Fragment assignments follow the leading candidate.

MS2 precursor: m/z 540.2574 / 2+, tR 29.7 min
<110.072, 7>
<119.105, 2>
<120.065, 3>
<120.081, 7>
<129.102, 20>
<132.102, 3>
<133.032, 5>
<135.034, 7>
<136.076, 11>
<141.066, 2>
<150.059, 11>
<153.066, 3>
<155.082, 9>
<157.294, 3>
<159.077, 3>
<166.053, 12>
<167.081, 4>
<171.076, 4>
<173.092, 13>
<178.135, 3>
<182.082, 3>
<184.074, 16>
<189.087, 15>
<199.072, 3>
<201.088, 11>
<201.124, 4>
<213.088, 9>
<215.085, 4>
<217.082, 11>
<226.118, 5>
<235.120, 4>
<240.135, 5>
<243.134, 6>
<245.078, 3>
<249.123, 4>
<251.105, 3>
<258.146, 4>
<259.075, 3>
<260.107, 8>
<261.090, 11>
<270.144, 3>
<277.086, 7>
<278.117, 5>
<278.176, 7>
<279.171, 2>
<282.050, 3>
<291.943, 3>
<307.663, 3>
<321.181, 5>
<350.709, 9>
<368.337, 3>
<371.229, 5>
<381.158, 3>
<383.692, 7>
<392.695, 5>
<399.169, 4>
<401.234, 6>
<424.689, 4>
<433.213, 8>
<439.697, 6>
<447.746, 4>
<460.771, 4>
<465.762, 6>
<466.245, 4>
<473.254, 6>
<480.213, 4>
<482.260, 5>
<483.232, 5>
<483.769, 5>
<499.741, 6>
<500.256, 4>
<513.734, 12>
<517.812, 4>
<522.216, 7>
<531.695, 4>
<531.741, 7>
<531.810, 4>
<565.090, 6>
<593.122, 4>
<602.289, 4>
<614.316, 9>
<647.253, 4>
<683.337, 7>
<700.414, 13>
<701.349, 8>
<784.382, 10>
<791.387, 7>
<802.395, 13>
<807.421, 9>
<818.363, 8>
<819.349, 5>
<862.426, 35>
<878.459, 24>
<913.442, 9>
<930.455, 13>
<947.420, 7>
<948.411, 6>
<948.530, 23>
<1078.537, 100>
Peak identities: y1 (150.06) | y2 (278.12) | b2 (258.15) | b3 (371.23) | b5 (614.32) | b5++ (307.66) | b6 (701.35) | b7 (802.40) | b8 (930.46) | y2-H2O (260.11) | y2-NH3 (261.09) | b2-H2O (240.14) | b4-NH3 (482.26) | b6-H2O (683.34) | b7-H2O (784.38) | b7-H2O++ (392.70) | parent-NH3++ (531.74)
Plausible peptides:
1. KELQDSTQM | 0.99
Formula: C43H74N12O18S; Mass error: +3.5 ppm; Intensity explained: 17%; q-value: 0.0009; Order not fixed by the main ion series: K1-E2, Q4-D5

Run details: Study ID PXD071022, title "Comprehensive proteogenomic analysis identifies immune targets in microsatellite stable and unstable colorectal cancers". The sample comes from Homo sapiens. Experimental condition: material: primary tumor tissue (large intestine); clinical group: colorectal adenocarcinoma; extract: HLA class I peptides (W6/32 immunoprecipitation). Prep note: protease digestion skipped. Data were collected on Orbitrap Ascend.